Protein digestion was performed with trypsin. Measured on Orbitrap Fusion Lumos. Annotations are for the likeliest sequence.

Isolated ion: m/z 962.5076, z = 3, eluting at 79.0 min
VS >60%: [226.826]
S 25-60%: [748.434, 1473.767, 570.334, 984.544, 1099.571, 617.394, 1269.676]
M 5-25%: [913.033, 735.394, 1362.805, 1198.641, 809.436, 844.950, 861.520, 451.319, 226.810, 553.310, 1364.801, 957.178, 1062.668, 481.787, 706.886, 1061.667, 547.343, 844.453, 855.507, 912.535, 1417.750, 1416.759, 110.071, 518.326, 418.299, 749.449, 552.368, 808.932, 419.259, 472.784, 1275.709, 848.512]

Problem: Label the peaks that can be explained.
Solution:
- imm(H), 110.071
- b1, 419.259
- b2, 518.326
- y5-NH3, 553.310
- y5, 570.334
- b3, 617.394
- b10(2+), 706.886
- b11(2+), 735.394
- b4, 748.434
- b12(2+), 808.932
- b12(2+)+i, 809.436
- b13(2+), 844.453
- b13(2+)+i, 844.950
- y8, 855.507
- b5, 861.520
- y9, 984.544
- y10, 1099.571
- y11, 1198.641
- y12, 1269.676
- b9, 1275.709
- y13, 1416.759
- y13+i, 1417.750
- y14, 1473.767

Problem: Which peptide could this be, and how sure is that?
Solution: (+304.21)-NVVMITAQNHGFAVDEATLPANLR 90%

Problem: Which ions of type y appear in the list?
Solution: y5, y8, y9, y10, y11, y12, y13 and y14.

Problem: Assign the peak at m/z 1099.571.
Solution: The signal at m/z 1099.571 corresponds to y10, namely the last 10 residues (DEATLPANLR), charge 1+.

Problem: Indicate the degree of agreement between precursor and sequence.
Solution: Error in ppm: -6.2 (calculated m/z 962.5136).

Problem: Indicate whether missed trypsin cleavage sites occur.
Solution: Missed sites: 0.